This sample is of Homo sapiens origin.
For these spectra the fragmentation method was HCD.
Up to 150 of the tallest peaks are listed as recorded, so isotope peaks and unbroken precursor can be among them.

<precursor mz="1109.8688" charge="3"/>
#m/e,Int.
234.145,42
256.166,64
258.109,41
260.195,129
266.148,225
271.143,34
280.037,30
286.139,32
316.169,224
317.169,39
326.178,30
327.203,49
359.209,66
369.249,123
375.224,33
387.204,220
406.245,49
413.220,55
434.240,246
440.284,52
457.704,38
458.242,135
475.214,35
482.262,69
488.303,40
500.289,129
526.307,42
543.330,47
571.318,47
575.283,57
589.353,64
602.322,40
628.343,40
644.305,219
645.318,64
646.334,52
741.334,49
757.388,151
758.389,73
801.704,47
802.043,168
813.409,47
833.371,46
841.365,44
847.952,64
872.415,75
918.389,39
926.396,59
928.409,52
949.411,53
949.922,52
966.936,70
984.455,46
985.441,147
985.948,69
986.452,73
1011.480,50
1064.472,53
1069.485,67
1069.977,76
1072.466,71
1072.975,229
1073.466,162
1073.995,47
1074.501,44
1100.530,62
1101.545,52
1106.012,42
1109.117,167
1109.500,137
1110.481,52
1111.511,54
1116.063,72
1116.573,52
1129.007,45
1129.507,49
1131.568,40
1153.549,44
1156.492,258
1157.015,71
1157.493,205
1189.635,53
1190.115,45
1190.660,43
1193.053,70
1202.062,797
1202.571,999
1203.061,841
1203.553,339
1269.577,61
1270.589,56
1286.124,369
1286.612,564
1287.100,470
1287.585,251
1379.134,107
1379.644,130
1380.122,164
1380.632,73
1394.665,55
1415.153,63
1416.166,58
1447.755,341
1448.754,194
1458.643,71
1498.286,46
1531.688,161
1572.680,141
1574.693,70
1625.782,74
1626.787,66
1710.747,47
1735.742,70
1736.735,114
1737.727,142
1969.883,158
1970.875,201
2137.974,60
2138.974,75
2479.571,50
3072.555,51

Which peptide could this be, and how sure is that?
MALALAGEPAPPAPAPPEDHPDEEMGFTIDIK (0.99)

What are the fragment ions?
internal ALA (256.166) | internal AGE (258.109) | y2 (260.195) | internal PAP (266.148) | b3 (316.169) | b3 isotope (317.169) | a4 (359.209) | internal ALAL (369.249) | y3 (375.224) | b4 (387.204) | internal PAPPA (434.240) | y4 (488.303) | b5 (500.289) | a6 (543.330) | b6 (571.318) | y5 (589.353) | b7 (628.343) | b8 (757.388) | b8 isotope (758.389) | y16-NH3 2+ (928.409) | y17 2+ (985.441) | y17 2+ isotope (985.948) | y17 2+ 2nd isotope (986.452) | y19 2+ (1069.485) | b23-H2O 2+ (1129.007) | b23-H2O 2+ isotope (1129.507) | y21 2+ (1153.549) | y22-H2O 2+ (1193.053) | y22 2+ (1202.062) | y22 2+ isotope (1202.571) | y24 2+ (1286.124) | b26-H2O 2+ (1287.585) | y26 2+ (1379.134) | y26 2+ isotope (1379.644) | y12 (1394.665) | y13 (1531.688) | y17 (1969.883) | y17 isotope (1970.875) | y19 (2137.974) | y19 isotope (2138.974)